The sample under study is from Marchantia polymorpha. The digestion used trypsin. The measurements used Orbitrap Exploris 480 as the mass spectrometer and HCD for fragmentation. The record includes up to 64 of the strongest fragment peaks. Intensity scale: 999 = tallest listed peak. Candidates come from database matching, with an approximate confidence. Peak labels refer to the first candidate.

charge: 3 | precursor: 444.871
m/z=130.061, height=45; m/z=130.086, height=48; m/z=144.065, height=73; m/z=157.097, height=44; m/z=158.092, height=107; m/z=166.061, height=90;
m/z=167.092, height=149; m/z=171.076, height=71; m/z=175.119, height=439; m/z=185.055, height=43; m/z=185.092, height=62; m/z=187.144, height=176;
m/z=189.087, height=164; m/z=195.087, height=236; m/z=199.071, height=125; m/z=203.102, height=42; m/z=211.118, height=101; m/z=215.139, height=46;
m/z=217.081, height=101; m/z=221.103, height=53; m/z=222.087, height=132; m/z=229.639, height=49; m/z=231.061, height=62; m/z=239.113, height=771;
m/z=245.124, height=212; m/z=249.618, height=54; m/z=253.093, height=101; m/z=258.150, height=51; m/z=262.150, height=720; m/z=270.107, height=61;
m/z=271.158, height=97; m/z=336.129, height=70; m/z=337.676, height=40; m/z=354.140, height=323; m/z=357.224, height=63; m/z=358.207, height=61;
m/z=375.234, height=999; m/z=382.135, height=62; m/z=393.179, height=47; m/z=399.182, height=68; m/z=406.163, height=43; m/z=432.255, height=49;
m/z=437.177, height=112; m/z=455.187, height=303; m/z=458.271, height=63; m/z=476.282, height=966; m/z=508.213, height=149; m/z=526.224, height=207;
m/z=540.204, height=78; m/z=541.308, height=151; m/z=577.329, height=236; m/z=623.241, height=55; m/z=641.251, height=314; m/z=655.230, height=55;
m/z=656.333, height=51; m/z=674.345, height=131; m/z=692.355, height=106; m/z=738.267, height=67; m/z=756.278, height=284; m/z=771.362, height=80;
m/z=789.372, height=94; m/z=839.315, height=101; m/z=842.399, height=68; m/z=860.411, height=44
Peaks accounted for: 175.12 is y(1) +R, 262.15 is y(2) +S, 375.23 is y(3) +L, 476.28 is y(4) +T, 577.33 is y(5) +T, 692.36 is y(6) +D, 239.11 is b(2) +TH, 354.14 is b(3) +D, 455.19 is b(4) +T, 526.22 is b(5) +A, 641.25 is b(6) +D, 756.28 is b(7) +D, 158.09 is y(1)-NH3, 245.12 is y(2)-NH3, 357.22 is y(3)-H2O, 358.21 is y(3)-NH3, 458.27 is y(4)-H2O, 229.64 is y(4)-H2O^2+, 674.35 is y(6)-H2O, 337.68 is y(6)-H2O^2+, 789.37 is y(7)-H2O, 860.41 is y(8)-H2O, 221.10 is b(2)-H2O, 336.13 is b(3)-H2O, 437.18 is b(4)-H2O, 508.21 is b(5)-H2O, 623.24 is b(6)-H2O, 738.27 is b(7)-H2O, 839.32 is b(8)-H2O, 211.12 is a(2), 185.09 is internal TT-H2O, 187.14 is internal TL-CO, 189.09 is internal DT-CO, 199.07 is internal DT-H2O, 203.10 is internal TT, 215.14 is internal TL, 217.08 is internal DT, 231.06 is internal DD, 253.09 is internal HD
Best hit: THDTADDTTLSR
Confidence in the match: 0.99
Other possibilities: none in contention
Modified residues: none; Chemical formula: C52H85N17O24; Calculated mass: 1331.5953 Da; Matched intensity: 81%; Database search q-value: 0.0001; Protein's organism: Marchantia polymorpha; Observed mass: 1331.591 Da